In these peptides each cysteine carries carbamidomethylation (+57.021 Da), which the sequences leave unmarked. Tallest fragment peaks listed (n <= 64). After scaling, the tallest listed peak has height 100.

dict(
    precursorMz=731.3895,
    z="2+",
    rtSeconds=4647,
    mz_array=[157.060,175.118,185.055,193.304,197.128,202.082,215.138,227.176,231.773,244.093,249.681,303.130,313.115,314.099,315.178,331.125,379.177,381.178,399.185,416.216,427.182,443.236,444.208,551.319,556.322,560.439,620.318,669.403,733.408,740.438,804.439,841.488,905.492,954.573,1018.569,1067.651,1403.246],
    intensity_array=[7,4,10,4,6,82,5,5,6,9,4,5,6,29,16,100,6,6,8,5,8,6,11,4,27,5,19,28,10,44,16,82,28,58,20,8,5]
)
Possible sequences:
#1 SNEILTAIIQGM[Oxidation]R (confidence 99%)
Mods: oxidation on M12; Theoretical neutral mass: 1460.7657 Da; Share of listed intensity explained: 93%; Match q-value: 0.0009; Precursor neutral mass: 1460.764 Da; Order not shown by the fragments: S1-N2, I9-Q10, G11-M12
Fragment matches:
- 331.125: b3
- 841.488: y8-CH4SO
- 202.082: b2
- 954.573: y9-CH4SO
- 740.438: y7-CH4SO
- 314.099: b3-NH3
- 905.492: y8
- 669.403: y6-CH4SO
- 556.322: y5-CH4SO
- 1018.569: y9
- 620.318: y5
- 804.439: y7
- 315.178: y3-CH4SO
- 444.208: b4
- 733.408: y6
- 185.055: b2-NH3
- 244.093: internal NE
- 1067.651: y10-CH4SO
- 427.182: b4-NH3
- 197.128: internal LT-H2O
- 379.177: y3
- 443.236: y4-CH4SO
- 313.115: b3-H2O
- 303.130: a3
- 227.176: internal IL
- 215.138: internal LT
- 416.216: a4
- 175.118: y1

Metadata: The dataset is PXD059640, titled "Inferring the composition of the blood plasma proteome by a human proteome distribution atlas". The sample analysed here came from Homo sapiens. Proteolysis: trypsin. Tandem mass spectra were obtained on Q Exactive by means of HCD fragmentation.